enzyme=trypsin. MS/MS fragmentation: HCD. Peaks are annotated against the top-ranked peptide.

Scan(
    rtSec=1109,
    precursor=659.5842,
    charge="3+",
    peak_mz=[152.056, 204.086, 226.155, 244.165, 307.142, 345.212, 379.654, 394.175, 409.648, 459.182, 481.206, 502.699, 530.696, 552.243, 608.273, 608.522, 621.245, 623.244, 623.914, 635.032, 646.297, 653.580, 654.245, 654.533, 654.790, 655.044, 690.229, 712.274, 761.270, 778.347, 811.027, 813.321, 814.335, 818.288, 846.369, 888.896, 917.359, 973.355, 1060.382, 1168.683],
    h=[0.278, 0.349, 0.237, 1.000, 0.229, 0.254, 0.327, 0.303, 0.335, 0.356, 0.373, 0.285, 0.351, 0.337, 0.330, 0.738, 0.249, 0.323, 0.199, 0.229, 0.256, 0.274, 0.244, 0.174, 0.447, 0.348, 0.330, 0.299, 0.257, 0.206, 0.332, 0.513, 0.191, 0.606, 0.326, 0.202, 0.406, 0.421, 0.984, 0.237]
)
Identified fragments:
| m/z | ion |
|---|---|
| 307.142 | y2 |
| 394.175 | y3 |
| 481.206 | y4 |
| 552.243 | y5 |
| 712.274 | y6 |
| 813.321 | y7 |
| 973.355 | y8 |
| 1060.382 | y9 |
| 530.696 | y9++ |
| 690.229 | b6 |
| 761.270 | b7 |
| 818.288 | b8 |
| 917.359 | b9 |
| 653.580 | p-H2O+++ |
Leading candidate: PNC[+57.0215]SC[+57.0215]AAGVSC[+57.0215]TC[+57.0215]ASSC[+57.0215]K
Posterior probability: 99%
Lower-ranked matches: none found
Modified residues: carbamidomethylation on C3, carbamidomethylation on C5, carbamidomethylation on C11, carbamidomethylation on C13 and carbamidomethylation on C17
Theoretical neutral mass: 1975.7315 Da
Error: -0.4 ppm
Intensity explained: 40%
Backbone bonds with an ion: 11 of 17
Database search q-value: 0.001
Measured neutral mass: 1975.731 Da